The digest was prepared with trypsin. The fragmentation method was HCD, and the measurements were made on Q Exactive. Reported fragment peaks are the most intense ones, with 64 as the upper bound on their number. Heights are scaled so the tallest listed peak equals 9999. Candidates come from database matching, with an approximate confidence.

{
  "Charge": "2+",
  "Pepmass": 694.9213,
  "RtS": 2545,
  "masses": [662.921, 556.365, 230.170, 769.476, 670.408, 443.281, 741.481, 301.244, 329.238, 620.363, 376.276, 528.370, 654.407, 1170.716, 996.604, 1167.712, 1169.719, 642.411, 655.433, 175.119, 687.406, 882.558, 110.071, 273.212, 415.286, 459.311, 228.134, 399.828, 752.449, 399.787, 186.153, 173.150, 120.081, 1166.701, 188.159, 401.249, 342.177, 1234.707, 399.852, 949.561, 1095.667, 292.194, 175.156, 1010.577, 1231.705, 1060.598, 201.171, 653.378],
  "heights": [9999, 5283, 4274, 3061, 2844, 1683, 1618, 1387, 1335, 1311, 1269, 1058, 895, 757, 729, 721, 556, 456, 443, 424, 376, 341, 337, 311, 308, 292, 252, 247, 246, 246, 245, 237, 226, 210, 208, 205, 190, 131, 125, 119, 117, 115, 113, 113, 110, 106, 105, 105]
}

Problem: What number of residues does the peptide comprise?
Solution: Residue count: 8.

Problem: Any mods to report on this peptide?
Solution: Yes. Present: a TMT 6/10/11-plex tag on the N-terminus, oxidation on M7 and a TMT 6/10/11-plex tag on K8.

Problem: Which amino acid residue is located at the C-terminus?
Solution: Residue: lysine (K).

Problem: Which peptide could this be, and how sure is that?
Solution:
#1 (tmt)-VNINVPM(ox)K(tmt) (confidence 99%)

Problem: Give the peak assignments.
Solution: 662.92 = p-CH4SO++, 556.37 = b3, 230.17 = intact tag, 769.48 = b5, 670.41 = b4, 443.28 = b2, 741.48 = a5, 301.24 = a1, 329.24 = b1, 620.36 = y3, 376.28 = y1, 528.37 = a3, 996.60 = y7-CH4SO, 642.41 = a4, 655.43 = y4-CH4SO, 882.56 = y6-CH4SO, 415.29 = a2, 459.31 = y2-CH4SO, 228.13 = internal NI, 752.45 = b5-NH3, 342.18 = internal NIN, 949.56 = b7-CH4SO, 1060.60 = y7, 653.38 = b4-NH3

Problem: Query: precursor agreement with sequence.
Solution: Using the theoretical m/z of 694.9204, one obtains an error of +1.3 ppm.

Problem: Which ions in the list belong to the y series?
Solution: y1, y3 and y7.

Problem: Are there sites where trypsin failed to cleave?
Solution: No.

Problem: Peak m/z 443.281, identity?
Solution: m/z 443.281 is identified as b2, representing the first 2 residues (VN), charge 1+.